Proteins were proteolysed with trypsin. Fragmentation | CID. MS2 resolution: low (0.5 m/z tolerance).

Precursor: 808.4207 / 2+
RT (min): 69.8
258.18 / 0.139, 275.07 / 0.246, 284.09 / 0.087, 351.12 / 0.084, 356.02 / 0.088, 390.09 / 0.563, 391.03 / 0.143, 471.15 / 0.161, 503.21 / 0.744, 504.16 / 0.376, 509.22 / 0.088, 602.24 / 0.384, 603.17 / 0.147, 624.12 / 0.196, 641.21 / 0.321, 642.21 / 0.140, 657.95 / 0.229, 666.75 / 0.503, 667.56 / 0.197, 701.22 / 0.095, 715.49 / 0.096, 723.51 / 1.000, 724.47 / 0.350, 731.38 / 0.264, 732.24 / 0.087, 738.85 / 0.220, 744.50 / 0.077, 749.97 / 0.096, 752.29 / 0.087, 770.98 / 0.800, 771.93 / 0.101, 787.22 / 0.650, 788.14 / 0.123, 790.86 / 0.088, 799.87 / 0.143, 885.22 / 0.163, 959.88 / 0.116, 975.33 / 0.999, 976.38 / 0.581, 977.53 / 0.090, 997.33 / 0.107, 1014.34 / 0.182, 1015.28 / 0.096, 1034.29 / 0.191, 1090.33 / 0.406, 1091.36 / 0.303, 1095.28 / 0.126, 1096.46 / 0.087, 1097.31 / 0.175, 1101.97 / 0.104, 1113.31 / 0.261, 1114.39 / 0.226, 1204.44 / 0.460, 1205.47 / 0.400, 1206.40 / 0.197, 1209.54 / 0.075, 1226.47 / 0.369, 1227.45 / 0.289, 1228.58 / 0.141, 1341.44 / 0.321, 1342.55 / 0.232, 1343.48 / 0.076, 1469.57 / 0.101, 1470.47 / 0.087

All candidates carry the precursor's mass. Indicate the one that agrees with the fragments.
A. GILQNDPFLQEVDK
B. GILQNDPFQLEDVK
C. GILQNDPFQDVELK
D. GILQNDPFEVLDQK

Choose D, GILQNDPFEVLDQK.

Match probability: 99%
Annotated peaks:
y2 275.07
b3 284.09
y3 390.09
y3 iso1 391.03
y4 503.21
b5-NH3 509.22
y5 602.24
y5 iso1 603.17
b6-NH3 624.12
b6 641.21
b6 iso1 642.21
y11^2 666.75
y12^2 723.51
y6 731.38
y6 iso1 732.24
b8 885.22
y8 975.33
y8 iso1 976.38
b9-NH3 997.33
b9 1014.34
b9 iso1 1015.28
y9 1090.33
y9 iso1 1091.36
b10-H2O 1095.28
b10 1113.31
b10 iso1 1114.39
y10 1204.44
y10 iso1 1205.47
b11-NH3 1209.54
b11 1226.47
b11 iso1 1227.45
b12 1341.44
b12 iso1 1342.55
b13 1469.57
b13 iso1 1470.47